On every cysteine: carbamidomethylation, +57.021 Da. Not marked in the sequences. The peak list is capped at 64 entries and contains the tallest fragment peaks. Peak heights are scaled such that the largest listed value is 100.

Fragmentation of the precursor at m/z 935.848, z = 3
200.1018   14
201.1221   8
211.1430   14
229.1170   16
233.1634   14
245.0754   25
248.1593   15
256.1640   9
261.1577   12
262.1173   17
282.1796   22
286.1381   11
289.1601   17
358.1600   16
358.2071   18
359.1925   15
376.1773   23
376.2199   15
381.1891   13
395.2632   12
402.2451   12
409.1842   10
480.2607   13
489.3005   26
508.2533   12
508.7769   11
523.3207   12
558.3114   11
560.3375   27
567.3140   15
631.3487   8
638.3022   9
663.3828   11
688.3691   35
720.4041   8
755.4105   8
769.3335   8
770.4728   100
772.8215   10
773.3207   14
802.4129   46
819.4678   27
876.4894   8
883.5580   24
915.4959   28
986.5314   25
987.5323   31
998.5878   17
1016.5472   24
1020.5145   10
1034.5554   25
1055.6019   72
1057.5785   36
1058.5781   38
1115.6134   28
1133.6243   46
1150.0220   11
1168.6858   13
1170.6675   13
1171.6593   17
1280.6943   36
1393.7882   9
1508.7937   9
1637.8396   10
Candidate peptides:
#1 LGLIEHGVGGTVFLDEIGDLPLALQTK (confidence 99%)
Modifications: none
Elemental formula: C128H209N31O39
Cleavages seen: 18 of 26
From protein: Sigma54 dependent transcriptional regulator (NITMOv2_4539, A0A0K2GIZ2)
Residues: 239-265
Protein's organism: Nitrospira moscoviensis
Observed mass: 2804.522 Da
Residues the ladder does not order: L1-H6, G10-T11, P21-L22, T26-K27
Interpreted peaks: 248.1593 -> y2; 376.2199 -> y3; 489.3005 -> y4; 560.3375 -> y5; 770.4728 -> y7; 883.5580 -> y8; 998.5878 -> y9; 1055.6019 -> y10; 1168.6858 -> y11; 663.3828 -> b6; 720.4041 -> b7; 819.4678 -> b8; 876.4894 -> b9; 1034.5554 -> b11; 1133.6243 -> b12; 567.3140 -> b12++; 1280.6943 -> b13; 1393.7882 -> b14; 1508.7937 -> b15; 1637.8396 -> b16; 358.2071 -> y3-H2O; 359.1925 -> y3-NH3; 915.4959 -> b10-H2O; 1016.5472 -> b11-H2O; 508.7769 -> b11-H2O++; 1115.6134 -> b12-H2O; 558.3114 -> b12-H2O++; 201.1221 -> internal TV; 211.1430 -> internal LP; 229.1170 -> internal LD; 233.1634 -> internal FL-CO; 245.0754 -> internal DE; 261.1577 -> internal FL; 282.1796 -> internal PLA; 286.1381 -> internal IGD; 358.1600 -> internal LDE; 395.2632 -> internal LPLA; 523.3207 -> internal PLALQ

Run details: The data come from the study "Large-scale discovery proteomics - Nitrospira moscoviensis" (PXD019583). Sample origin: Nitrospira moscoviensis. Conditions of this sample: run type: fraction series; strain: M-1; genome: NZ_CP011801.1; material: cells; medium: NOB mineral salts medium with nitrite; setting: membrane bioreactor, steady state; extract: soluble protein fraction, high pH reversed-phase fractionated; fraction: high pH fraction 7. Digestion: trypsin. Instrument | Q Exactive.